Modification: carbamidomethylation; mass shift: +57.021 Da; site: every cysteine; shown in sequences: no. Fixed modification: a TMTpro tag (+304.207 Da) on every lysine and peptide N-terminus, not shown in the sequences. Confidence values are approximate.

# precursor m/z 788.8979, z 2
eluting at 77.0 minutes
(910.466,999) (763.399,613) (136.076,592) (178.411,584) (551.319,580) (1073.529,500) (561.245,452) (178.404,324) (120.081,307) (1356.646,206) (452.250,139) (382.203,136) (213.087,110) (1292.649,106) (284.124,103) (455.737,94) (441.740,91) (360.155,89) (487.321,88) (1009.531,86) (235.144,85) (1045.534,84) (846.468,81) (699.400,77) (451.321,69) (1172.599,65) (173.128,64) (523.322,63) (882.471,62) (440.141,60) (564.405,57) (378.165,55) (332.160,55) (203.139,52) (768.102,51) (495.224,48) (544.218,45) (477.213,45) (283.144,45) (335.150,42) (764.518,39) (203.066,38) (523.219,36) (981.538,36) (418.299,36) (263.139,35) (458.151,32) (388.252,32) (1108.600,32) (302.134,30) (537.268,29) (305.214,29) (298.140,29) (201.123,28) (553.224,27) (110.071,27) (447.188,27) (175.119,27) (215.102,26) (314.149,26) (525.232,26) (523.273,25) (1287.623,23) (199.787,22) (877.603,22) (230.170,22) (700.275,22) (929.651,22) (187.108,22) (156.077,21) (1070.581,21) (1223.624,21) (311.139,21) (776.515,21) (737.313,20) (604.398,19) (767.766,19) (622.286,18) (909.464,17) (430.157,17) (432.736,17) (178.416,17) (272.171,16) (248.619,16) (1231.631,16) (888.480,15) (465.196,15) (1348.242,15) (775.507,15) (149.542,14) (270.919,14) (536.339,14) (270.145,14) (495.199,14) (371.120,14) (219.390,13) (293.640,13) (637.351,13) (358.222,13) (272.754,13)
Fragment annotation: 203.139 -> y(2) +IA, 452.250 -> b(1) +M[+15.9949], 551.319 -> b(2) +V, 763.399 -> b(4) +PD, 910.466 -> b(5) +F, 1073.529 -> b(6) +Y, 1172.599 -> b(7) +V, 1287.623 -> b(8) +D, 487.321 -> b(2)-CH4SO, 699.400 -> b(4)-CH4SO, 846.468 -> b(5)-CH4SO, 1009.531 -> b(6)-CH4SO, 1108.600 -> b(7)-CH4SO, 1223.624 -> b(8)-CH4SO, 1356.646 -> b(9)-H2O, 523.322 -> a(2), 882.471 -> a(5), 1045.534 -> a(6), 173.128 -> int. SI-CO, 187.108 -> int. VD-CO, 201.123 -> int. SI, 203.066 -> int. DS, 213.087 -> int. PD, 215.102 -> int. VD, 235.144 -> int. YV-CO, 263.139 -> int. YV, 283.144 -> int. FY-CO, 284.124 -> int. VDS-H2O, 302.134 -> int. VDS, 311.139 -> int. FY, 360.155 -> int. PDF, 378.165 -> int. YVD, 465.196 -> int. YVDS, 523.219 -> int. PDFY, 525.232 -> int. DFYV, 622.286 -> int. PDFYV, 737.313 -> int. PDFYVD, 120.081 -> immonium F, 136.076 -> immonium Y, 305.214 -> whole tag
Sequences that fit:
1) M[+15.9949]VPDFYVDSIA 99%
Precursor error: -0.2 ppm | Intensity explained: 64% | Bond coverage: 8 of 10 | Residues whose order the peaks leave open: P3-D4, I10-A11

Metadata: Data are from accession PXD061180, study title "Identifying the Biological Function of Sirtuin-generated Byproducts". The sample was obtained from Homo sapiens. Experimental condition: strain: HCT116; material: cell lysate; extract: soluble fraction after 48-58 °C heat gradient; multiplexed treatments: water control, O-acetyl-ADP-ribose, ADP-ribose, nicotinamide, NAD, AMP (1 mM each). Proteins were cut into peptides with trypsin. Measured on Orbitrap Fusion Lumos (HCD).